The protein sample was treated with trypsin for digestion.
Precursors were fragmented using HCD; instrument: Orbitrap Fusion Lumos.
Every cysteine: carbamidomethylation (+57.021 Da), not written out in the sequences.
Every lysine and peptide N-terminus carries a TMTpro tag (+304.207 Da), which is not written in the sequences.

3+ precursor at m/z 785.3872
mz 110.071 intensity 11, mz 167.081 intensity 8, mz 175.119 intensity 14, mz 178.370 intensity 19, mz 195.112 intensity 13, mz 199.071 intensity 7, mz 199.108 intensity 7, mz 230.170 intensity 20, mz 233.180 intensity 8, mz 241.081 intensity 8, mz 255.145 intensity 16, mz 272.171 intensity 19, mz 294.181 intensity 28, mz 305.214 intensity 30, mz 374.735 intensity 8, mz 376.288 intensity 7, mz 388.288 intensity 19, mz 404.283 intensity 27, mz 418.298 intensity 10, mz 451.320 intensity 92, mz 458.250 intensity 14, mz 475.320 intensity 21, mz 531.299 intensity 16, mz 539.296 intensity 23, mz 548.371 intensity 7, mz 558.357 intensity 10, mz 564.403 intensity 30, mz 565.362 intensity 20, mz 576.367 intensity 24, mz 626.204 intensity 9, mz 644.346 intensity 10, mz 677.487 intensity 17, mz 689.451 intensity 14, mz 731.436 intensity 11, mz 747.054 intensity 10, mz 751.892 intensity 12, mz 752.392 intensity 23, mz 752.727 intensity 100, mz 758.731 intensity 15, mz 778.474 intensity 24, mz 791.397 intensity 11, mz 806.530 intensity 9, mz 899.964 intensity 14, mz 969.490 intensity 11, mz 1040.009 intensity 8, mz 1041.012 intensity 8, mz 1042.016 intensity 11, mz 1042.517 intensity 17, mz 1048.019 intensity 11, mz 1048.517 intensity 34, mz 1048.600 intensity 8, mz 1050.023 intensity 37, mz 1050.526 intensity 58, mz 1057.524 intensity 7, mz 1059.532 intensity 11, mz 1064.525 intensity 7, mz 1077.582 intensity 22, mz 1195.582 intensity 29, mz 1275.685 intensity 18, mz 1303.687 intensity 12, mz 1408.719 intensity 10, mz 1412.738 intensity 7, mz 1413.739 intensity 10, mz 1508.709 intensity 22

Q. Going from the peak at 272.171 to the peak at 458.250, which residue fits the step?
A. Between the peaks lies a gap of 186.079, matching tryptophan (W), for which the residue mass is 186.079.

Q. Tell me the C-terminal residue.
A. Residue: arginine (R).

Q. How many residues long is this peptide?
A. Residues: 17.

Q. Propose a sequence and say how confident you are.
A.
1. LSSRPSEPETNLNS[Phospho]WPR - very high, 98%

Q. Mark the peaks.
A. y1 (175.119), y2 (272.171), y3 (458.250), b1 (418.298), b4++ (374.735), b7++ (531.299), b9++ (644.346), b11++ (751.892), y2-NH3 (255.145), y8-H3PO4 (969.490), y10-H3PO4 (1195.582), y13-H3PO4 (1508.709), b4-NH3 (731.436), b14-H3PO4++ (899.964), p-H3PO4+++ (752.727), tag ion (305.214)

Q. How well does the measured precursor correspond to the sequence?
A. The m/z should be 785.3869 in theory, so the error is +0.4 ppm.

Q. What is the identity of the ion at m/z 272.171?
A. Ion: y2. m/z: 272.171. Corresponds to the last 2 residues (PR), charge 1+.